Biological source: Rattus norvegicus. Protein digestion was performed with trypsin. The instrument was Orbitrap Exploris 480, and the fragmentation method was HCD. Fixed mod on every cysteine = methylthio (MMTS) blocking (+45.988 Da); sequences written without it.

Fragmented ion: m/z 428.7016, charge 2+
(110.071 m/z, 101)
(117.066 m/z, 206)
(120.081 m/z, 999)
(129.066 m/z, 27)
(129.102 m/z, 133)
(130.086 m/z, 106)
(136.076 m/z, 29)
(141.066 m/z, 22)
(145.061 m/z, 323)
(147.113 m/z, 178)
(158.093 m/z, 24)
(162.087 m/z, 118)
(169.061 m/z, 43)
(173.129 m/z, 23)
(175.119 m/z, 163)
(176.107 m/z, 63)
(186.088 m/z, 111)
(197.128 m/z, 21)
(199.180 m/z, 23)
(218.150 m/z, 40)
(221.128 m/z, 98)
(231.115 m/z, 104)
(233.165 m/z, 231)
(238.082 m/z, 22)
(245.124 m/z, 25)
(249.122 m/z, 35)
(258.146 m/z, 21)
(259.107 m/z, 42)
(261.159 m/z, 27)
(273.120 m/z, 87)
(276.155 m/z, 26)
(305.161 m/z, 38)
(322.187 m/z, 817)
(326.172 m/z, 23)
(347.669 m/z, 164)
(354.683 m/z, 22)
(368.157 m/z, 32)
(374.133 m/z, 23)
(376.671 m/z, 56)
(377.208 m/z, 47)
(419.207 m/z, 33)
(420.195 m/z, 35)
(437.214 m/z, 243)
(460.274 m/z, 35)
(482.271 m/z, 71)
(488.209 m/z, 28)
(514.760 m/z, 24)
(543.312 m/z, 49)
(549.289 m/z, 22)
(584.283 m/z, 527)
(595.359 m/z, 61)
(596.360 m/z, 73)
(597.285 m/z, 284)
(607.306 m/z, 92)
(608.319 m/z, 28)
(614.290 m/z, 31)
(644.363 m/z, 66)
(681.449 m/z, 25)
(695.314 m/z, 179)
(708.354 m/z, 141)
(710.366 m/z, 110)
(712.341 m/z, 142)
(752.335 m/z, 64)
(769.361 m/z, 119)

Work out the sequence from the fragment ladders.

From precursor m/z 428.7016 and charge 2+, the neutral mass comes to 855.389 Da.

y-ion ladder, read starting at the C-terminus, from H2O plus a proton (19.018):
y1 175.119: +156.101 = R
y2 322.187: +147.068 = F
y3 437.214: +115.027 = D
y4 584.283: +147.069 = F
y5 712.341: +128.058 = Q
y6 769.361: +57.020 = G
Mass difference, last y ion to MH+: 87.03 = S

Reading from the N-terminal end, the b series starts at a proton (1.007):
b2 145.061: +144.054 = a gap consistent with G + S
b3 273.120: +128.059 = Q

The spectrum matches SGQFDFR, whose calculated mass is 855.388 Da.

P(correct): 99%
What each peak is: 175.119 = y1 | 322.187 = y2 | 437.214 = y3 | 584.283 = y4 | 712.341 = y5 | 769.361 = y6 | 145.061 = b2 | 273.120 = b3 | 158.093 = y1-NH3 | 305.161 = y2-NH3 | 419.207 = y3-H2O | 695.314 = y5-NH3 | 347.669 = y5-H2O++ | 752.335 = y6-NH3 | 376.671 = y6-NH3++ | 117.066 = a2 | 245.124 = a3 | 186.088 = internal GQ | 120.081 = imm(F)